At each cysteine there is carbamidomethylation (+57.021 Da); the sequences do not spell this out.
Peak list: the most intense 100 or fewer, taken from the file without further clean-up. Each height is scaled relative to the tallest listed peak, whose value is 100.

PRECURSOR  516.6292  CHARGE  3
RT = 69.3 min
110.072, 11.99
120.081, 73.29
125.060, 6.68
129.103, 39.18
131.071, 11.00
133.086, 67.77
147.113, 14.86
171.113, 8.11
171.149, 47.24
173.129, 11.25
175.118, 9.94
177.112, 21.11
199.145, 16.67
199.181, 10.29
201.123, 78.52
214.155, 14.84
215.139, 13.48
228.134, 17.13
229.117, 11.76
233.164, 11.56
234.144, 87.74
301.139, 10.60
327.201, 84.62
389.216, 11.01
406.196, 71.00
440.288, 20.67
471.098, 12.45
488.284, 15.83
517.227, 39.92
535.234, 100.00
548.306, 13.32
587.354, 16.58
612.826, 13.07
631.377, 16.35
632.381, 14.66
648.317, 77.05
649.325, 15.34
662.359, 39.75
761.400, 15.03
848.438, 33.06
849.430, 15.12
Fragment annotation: [(147.113, "y1"), (234.144, "y2"), (406.196, "y4"), (535.234, "y5"), (648.317, "y6"), (761.400, "y7"), (848.438, "y8"), (199.145, "b2"), (327.201, "b3"), (440.288, "b4"), (587.354, "b5"), (129.103, "y1-H2O"), (171.149, "a2"), (173.129, "IS-CO internal"), (201.123, "IS internal"), (228.134, "VQ internal"), (389.216, "QLF internal"), (488.284, "VQLF internal"), (120.081, "imm F"), (649.325, "y6 iso1")]
Candidates, best first: {"VVQLFISLLEGDSK": 0.99}
PTMs: none; Monoisotopic mass: 1546.8607 Da; Bonds covered: 11 of 13

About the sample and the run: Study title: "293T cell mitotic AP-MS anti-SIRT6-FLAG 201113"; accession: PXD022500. Material from Homo sapiens was analysed. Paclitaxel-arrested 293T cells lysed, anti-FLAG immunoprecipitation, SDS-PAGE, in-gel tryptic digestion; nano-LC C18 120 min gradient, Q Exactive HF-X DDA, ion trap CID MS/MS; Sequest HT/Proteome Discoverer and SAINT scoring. Conditions of this sample: strain: HEK293T; material: cells; treatment: paclitaxel (mitotic arrest); time: mitosis; medium: DMEM with 10% fetal bovine serum; extract: anti-FLAG immunoprecipitation, in-gel digest. enzyme=trypsin. The technique used to fragment the peptides was HCD.